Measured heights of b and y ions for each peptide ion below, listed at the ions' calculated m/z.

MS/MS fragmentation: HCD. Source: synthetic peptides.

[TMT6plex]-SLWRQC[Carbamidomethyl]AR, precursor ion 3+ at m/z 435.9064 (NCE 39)
175.119:6098 [y1]
203.597:100 [y3++]
246.156:1999 [y2]
267.626:200 [y4++]
317.202:6498 [b1]
345.677:500 [y5++]
386.737:3100 [b4++]
406.187:3501 [y3]
430.286:9999 [b2]
438.716:1400 [y6++]
450.766:1600 [b5++]
495.259:1200 [y7++]
530.782:2099 [b6++]
534.245:4799 [y4]
566.300:1700 [b7++]
616.366:1300 [b3]
772.467:100 [b4]
876.426:100 [y6]

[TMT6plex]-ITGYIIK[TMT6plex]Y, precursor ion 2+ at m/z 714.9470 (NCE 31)
343.254:4199 [b1]
444.302:1300 [b2]
501.323:1100 [b3]
539.339:2700 [y2]
624.410:5698 [b7++]
652.423:2800 [y3]
664.387:2800 [b4]
765.507:1600 [y4]
777.471:3501 [b5]
890.555:2600 [b6]
928.570:1000 [y5]
985.592:3401 [y6]
1086.640:9999 [y7]

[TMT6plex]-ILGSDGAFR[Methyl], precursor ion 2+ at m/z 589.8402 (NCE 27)
189.135:4199 [y1]
343.254:5698 [b1]
456.338:2300 [b2]
464.262:9999 [y4]
513.360:400 [b3]
579.289:200 [y5]
600.392:200 [b4]
666.321:200 [y6]
715.419:5000 [b5]
723.342:1400 [y7]
772.440:400 [b6]
836.426:2500 [y8]
843.477:1500 [b7]
990.546:1400 [b8]

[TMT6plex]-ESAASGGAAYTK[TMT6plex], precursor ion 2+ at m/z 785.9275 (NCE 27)
359.213:7001 [b1]
376.276:6498 [y1]
446.245:3501 [b2]
477.323:6401 [y2]
517.282:6498 [b3]
588.319:9999 [b4]
640.387:3701 [y3]
675.351:6201 [b5]
711.424:6601 [y4]
782.461:3798 [y5]
839.482:3100 [y6]
860.431:5600 [b8]
896.504:5497 [y7]
931.468:3300 [b9]
983.536:6498 [y8]
1054.573:6601 [y9]
1094.532:3200 [b10]
1212.642:4699 [y11]

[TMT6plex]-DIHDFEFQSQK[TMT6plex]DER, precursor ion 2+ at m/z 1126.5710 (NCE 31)
175.119:3000 [y1]
304.162:8500 [y2]
345.197:4399 [b1]
458.281:3100 [b2]
595.340:3000 [b3]
710.367:8598 [b4]
771.891:2500 [y10++]
829.405:900 [y11++]
897.934:2099 [y12++]
954.476:9999 [y13++]
974.994:900 [b12++]
986.478:3000 [b6]
991.537:1100 [y6]
1039.515:1899 [b13++]
1266.664:2400 [y8]
1542.775:4799 [y10]
1657.802:1700 [y11]
1948.980:1400 [b12]

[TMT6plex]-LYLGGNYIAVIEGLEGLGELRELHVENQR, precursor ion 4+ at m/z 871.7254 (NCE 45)
175.119:1600 [y1]
303.178:400 [y2]
343.254:2099 [b1]
391.699:100 [y6++]
417.220:1300 [y3]
506.318:2900 [b2]
546.263:700 [y4]
590.813:100 [y9++]
619.402:2600 [b3]
645.331:800 [y5]
647.355:900 [y10++]
676.423:1600 [b4]
733.445:2400 [b5]
740.387:300 [y12++]
782.390:1000 [y6]
796.929:100 [y13++]
825.440:1100 [y14++]
847.488:9999 [b6]
889.961:200 [y15++]
895.474:800 [y7]
946.503:200 [y16++]
975.014:1000 [y17++]
1010.551:4799 [b7]
1024.517:700 [y8]
1039.535:600 [y18++]
1123.635:900 [b8]
1145.611:300 [y20++]
1181.130:300 [y21++]
1194.672:900 [b9]
1293.740:100 [b10]